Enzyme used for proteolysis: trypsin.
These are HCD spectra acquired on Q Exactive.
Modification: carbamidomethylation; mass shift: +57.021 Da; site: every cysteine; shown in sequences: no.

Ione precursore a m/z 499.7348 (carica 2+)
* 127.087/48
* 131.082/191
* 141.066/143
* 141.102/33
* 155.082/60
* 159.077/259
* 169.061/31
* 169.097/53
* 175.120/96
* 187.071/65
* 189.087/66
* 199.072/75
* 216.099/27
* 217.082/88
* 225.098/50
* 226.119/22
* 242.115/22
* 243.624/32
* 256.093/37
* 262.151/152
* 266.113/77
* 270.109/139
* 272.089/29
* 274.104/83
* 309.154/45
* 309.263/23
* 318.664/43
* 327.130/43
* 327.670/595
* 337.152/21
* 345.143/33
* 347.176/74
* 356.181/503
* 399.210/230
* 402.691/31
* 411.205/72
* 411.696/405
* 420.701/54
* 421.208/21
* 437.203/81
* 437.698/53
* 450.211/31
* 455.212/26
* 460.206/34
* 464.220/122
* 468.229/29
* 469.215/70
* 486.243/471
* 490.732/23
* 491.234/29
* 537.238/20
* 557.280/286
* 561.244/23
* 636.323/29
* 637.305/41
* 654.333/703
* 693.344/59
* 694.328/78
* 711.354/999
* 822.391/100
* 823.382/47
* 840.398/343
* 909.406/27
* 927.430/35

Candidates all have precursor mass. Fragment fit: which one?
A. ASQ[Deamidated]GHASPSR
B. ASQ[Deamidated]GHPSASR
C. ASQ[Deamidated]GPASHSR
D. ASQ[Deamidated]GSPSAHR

C, ASQ[Deamidated]GPASHSR. The matched b and y ions number 12 for A, 12 for B, 15 for C and 11 for D.

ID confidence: very strong, 99%
Peak annotations: 175.120 [y1], 262.151 [y2], 399.210 [y3], 486.243 [y4], 557.280 [y5], 654.333 [y6], 327.670 [y6²⁺], 711.354 [y7], 356.181 [y7²⁺], 840.398 [y8], 420.701 [y8²⁺], 927.430 [y9], 464.220 [y9²⁺], 159.077 [b2], 345.143 [b4], 468.229 [y4-H2O], 469.215 [y4-NH3], 636.323 [y6-H2O], 637.305 [y6-NH3], 318.664 [y6-H2O²⁺], 693.344 [y7-H2O], 694.328 [y7-NH3], 347.176 [y7-H2O²⁺], 822.391 [y8-H2O], 411.696 [y8-H2O²⁺], 455.212 [y9-H2O²⁺], 141.066 [b2-H2O], 270.109 [b3-H2O], 327.130 [b4-H2O], 131.082 [a2], 490.732 [precursor-H2O²⁺], 127.087 [int(GP-CO)], 141.102 [int(PA-CO)], 155.082 [int(GP)], 169.097 [int(PA)], 187.071 [int(Q[Deamidated]G)], 189.087 [int(SQ[Deamidated]-CO)], 199.072 [int(SQ[Deamidated]-H2O)], 217.082 [int(SQ[Deamidated])], 225.098 [int(SH)], 226.119 [int(GPA)], 256.093 [int(SQ[Deamidated]G-H2O)], 274.104 [int(SQ[Deamidated]G)]